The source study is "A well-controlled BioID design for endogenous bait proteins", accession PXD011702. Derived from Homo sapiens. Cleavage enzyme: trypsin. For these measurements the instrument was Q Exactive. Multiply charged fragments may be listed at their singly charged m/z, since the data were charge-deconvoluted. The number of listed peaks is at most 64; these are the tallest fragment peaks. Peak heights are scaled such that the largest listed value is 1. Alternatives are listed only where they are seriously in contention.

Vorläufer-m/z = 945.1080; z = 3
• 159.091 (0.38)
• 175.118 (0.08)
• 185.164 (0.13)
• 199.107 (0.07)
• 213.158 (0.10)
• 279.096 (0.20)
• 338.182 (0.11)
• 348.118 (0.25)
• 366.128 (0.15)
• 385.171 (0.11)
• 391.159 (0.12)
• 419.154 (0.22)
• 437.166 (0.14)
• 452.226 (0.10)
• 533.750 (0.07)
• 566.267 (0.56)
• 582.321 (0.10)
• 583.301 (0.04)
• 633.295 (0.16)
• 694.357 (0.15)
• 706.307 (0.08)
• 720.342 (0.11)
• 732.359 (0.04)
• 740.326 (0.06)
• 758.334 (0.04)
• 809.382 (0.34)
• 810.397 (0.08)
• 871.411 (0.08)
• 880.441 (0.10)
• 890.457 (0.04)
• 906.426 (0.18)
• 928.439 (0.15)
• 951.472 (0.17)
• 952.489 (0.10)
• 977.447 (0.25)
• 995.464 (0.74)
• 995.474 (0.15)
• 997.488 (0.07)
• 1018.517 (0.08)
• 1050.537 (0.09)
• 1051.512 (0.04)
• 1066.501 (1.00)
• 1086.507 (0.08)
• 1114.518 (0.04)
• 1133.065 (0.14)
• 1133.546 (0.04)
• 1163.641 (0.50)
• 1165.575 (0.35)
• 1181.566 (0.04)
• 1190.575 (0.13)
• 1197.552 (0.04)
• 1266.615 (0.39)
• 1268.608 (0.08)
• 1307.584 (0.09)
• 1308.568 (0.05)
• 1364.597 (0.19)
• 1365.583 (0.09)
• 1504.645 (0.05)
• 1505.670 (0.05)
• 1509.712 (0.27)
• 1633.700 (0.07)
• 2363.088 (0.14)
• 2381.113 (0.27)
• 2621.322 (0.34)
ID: unassigned